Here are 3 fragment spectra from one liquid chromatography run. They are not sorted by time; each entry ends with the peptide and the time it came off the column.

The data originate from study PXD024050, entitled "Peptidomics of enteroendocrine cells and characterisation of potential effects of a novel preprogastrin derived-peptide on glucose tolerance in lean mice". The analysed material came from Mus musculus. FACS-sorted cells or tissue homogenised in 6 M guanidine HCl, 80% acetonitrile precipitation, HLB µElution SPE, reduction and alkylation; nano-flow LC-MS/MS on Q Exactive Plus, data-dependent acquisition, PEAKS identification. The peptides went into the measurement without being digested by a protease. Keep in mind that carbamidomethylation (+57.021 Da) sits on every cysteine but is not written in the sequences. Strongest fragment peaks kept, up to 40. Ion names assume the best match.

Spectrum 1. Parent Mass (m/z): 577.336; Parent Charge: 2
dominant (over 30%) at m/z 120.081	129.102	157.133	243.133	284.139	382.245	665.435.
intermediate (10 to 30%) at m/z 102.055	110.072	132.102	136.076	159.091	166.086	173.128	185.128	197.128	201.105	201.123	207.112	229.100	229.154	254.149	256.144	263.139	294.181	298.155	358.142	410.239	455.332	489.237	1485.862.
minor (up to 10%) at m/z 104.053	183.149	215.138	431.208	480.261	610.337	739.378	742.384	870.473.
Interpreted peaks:
| m/z | ion |
|---|---|
| 132.102 | y1+ |
| 489.237 | y4+ |
| 742.384 | y7+ |
| 870.473 | y8+ |
| 185.128 | b2+ |
| 665.435 | b7+ |
| 243.133 | y2-H2O+ |
| 157.133 | a2+ |
| 254.149 | internal-PGV |
| 358.142 | internal-PME |
| 382.245 | internal-VKPG |
| 102.055 | Imm-E |
| 104.053 | Imm-M |
Leading candidate: AIVKPGVPMEI
How sure: firm, 99%
tR = 67.4 min

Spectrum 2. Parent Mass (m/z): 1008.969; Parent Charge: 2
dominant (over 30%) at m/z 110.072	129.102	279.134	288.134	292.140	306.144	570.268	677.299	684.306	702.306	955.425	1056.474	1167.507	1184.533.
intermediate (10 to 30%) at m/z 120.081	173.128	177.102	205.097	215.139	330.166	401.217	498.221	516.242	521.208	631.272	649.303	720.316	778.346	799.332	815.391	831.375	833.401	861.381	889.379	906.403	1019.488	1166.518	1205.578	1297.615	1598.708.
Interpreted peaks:
| m/z | ion |
|---|---|
| 279.134 | y2+ |
| 570.268 | y5+ |
| 684.306 | y6+ |
| 799.332 | y7+ |
| 955.425 | y9+ |
| 1056.474 | y10+ |
| 1184.533 | y11+ |
| 1297.615 | y12+ |
| 1598.708 | y15+ |
| 205.097 | b2+ |
| 306.144 | b3+ |
| 720.316 | b7+ |
| 833.401 | b8+ |
| 1166.518 | y11-H2O+ |
| 1167.507 | y11-NH3+ |
| 288.134 | b3-H2O+ |
| 401.217 | b4-H2O+ |
| 516.242 | b5-H2O+ |
| 631.272 | b6-H2O+ |
| 702.306 | b7-H2O+ |
| 815.391 | b8-H2O+ |
| 177.102 | a2+ |
| 215.139 | internal-TL |
| 292.140 | internal-PGH |
| 330.166 | internal-TLD |
| 110.072 | Imm-H |
| 120.081 | Imm-F |
Leading candidate: GFTLDDAIQTGVDNPGHPY
How sure: firm, 99%
tR = 67.9 min

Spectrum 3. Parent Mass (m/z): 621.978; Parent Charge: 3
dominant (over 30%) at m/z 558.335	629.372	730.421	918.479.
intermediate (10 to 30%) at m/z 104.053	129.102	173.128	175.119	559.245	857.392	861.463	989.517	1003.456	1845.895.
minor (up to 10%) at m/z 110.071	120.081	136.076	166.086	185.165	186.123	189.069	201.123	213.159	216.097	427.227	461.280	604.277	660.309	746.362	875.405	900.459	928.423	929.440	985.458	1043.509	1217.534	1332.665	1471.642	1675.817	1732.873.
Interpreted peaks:
| m/z | ion |
|---|---|
| 175.119 | y1+ |
| 461.280 | y4+ |
| 558.335 | y5+ |
| 629.372 | y6+ |
| 730.421 | y7+ |
| 861.463 | y8+ |
| 918.479 | y9+ |
| 989.517 | y10+ |
| 1332.665 | y14+ |
| 1732.873 | y18+ |
| 189.069 | b2+ |
| 660.309 | b7+ |
| 875.405 | b9+ |
| 1003.456 | b11+ |
| 857.392 | b9-H2O+ |
| 928.423 | b10-H2O+ |
| 985.458 | b11-H2O+ |
| 559.245 | b12-NH3++ |
| 1217.534 | b13-H2O+ |
| 186.123 | internal-KG |
| 216.097 | internal-TN |
| 104.053 | Imm-M |
Leading candidate: MGTNKGASQAGMTAPGTKR
How sure: firm, 99%
tR = 54.4 min